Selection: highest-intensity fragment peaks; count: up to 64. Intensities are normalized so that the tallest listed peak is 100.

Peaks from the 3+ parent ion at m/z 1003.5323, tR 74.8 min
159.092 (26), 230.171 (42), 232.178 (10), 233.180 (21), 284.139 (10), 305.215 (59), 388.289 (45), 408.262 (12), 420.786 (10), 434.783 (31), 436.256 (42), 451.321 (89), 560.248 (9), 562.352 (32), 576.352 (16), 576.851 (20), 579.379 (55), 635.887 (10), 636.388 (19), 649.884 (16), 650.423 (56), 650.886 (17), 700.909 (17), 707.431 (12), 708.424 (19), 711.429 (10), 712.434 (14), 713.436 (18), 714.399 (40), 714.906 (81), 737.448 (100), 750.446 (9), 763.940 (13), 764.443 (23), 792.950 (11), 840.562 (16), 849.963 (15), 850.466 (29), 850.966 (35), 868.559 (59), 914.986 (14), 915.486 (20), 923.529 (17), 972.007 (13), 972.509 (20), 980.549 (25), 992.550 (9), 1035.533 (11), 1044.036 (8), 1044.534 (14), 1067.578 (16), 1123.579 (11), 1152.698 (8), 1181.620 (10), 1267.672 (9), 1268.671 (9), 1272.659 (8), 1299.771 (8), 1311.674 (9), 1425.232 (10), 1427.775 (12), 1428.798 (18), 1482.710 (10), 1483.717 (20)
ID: (+304.21)-MK(+304.21)PWFEVGDENSGWSAQK(+304.21)
Probability: 99%
Modified residues: a TMTpro tag on the N-terminus, a TMTpro tag on K2 and a TMTpro tag on K18
Bonds covered: 15 of 17
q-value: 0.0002
Protein: General vesicular transport factor p115 (USO1, O60763)
Location: 259-276
Protein's organism: Homo sapiens
Precursor neutral mass: 3007.575 Da
Order not shown by the fragments: P3-W4, G8-D9
Ion assignments:
159.092 26 immonium W
230.171 42 ?
232.178 10 ?
233.180 21 ?
284.139 10 int. PW
305.215 59 tag ion
388.289 45 ?
408.262 12 a1
420.786 10 ?
434.783 31 b2^2
436.256 42 b1
451.321 89 y1
560.248 9 int. PWFE
562.352 32 y2-NH3
576.352 16 b4^2
576.851 20 b4^2+i
579.379 55 y2
635.887 10 ?
636.388 19 ?
649.884 16 b5^2
650.423 56 y3
650.886 17 ?
700.909 17 ?
707.431 12 ?
708.424 19 ?
711.429 10 ?
712.434 14 ?
713.436 18 ?
714.399 40 b6^2
714.906 81 ?
737.448 100 y4
750.446 9 ?
763.940 13 b7^2
764.443 23 b7^2+i
792.950 11 ?
840.562 16 a2
849.963 15 b9^2
850.466 29 b9^2+i
850.966 35 b9^2+2i
868.559 59 b2
914.986 14 ?
915.486 20 ?
923.529 17 y5
972.007 13 ?
972.509 20 ?
980.549 25 y6
992.550 9 ?
1035.533 11 ?
1044.036 8 ?
1044.534 14 ?
1067.578 16 y7
1123.579 11 ?
1152.698 8 ?
1181.620 10 y8
1267.672 9 ?
1268.671 9 ?
1272.659 8 ?
1299.771 8 ?
1311.674 9 ?
1425.232 10 ?
1427.775 12 ?
1428.798 18 ?
1482.710 10 y11
1483.717 20 ?

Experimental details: Sampled organism(s): Homo sapiens. Sample details: material: cells. Cleavage enzyme: trypsin. For these spectra the fragmentation method was HCD.